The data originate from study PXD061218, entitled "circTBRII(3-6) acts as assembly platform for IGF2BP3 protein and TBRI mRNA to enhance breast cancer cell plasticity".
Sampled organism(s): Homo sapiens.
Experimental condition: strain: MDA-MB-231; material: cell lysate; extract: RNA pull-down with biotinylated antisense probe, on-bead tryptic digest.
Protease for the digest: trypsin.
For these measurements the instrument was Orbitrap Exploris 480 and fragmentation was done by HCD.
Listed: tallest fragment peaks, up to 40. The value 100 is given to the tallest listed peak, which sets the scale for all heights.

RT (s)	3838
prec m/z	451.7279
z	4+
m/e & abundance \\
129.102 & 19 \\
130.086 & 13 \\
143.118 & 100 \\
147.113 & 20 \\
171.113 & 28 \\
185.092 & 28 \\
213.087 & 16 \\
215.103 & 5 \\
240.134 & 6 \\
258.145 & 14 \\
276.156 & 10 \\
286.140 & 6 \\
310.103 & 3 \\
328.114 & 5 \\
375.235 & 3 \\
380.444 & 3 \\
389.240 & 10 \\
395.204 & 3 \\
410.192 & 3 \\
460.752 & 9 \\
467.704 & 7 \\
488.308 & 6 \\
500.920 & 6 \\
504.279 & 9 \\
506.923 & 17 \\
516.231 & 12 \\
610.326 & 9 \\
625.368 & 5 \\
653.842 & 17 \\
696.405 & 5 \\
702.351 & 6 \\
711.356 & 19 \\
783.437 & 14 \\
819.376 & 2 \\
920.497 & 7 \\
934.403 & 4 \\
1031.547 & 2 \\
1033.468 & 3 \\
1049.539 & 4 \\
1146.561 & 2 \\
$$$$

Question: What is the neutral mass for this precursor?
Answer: Computed: 1802.882 Da. Method: (m/z − 1.00728) × 4.

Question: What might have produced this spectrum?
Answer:
1. AVDPDSGLEHSAHVLEK [99%]

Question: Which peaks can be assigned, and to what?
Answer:
a2: 143.118
int(DP-CO): 185.092
b2: 171.113
y1: 147.113
y1-H2O: 129.102
y13++: 711.356
y12++: 653.842
y14+++: 506.923
int(DP): 213.087
a3: 258.145
y7: 783.437
y1-NH3: 130.086
y2: 276.156
y3: 389.240
y8++: 460.752
y11++: 610.326
y8: 920.497
b3: 286.140
y4: 488.308
y13-H2O++: 702.351
int(VD): 215.103
int(DPD): 328.114
y5: 625.368
y6: 696.405
y9: 1049.539
int(SAHV): 395.204
y14++++: 380.444